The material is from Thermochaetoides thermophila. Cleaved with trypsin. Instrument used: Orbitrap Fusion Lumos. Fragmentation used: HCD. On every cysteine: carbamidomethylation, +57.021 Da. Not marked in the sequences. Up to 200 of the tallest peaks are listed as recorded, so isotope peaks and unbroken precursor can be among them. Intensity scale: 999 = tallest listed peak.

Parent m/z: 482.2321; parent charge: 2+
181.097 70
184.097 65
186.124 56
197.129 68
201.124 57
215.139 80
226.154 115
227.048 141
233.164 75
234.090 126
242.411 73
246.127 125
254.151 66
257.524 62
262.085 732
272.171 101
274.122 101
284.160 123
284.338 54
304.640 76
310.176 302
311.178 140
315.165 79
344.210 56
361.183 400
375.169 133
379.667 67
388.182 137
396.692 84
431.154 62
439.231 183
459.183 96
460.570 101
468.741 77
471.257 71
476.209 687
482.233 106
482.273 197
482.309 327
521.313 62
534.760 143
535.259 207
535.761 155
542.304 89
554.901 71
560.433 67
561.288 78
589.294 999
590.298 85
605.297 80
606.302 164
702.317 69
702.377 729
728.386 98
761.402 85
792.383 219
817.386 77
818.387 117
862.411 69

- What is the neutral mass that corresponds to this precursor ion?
  Evaluating 2 × (m/z − 1.00728) gives 962.450 Da.

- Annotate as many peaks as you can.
  a2 at 234.090 | internal-CI-CO at 246.127 | b2 at 262.085 | internal-CI at 274.122 | y3 at 361.183 | b3 at 375.169 | y4-NH3 at 459.183 | y4 at 476.209 | precursor^2+ at 482.233 | y5 at 589.294 | y5 13C at 590.298 | y6 at 702.377 | y7 at 862.411

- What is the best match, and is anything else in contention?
  TCILN[Deamidated]GER
Conf.: 0.99
Lower-ranked matches: none

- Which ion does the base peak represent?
  The ion y5 accounts for m/z 589.294: the last 5 residues (LNGER), charge 1+.

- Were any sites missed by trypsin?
  Zero.

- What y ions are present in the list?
  y3, y4, y5, y6 and y7.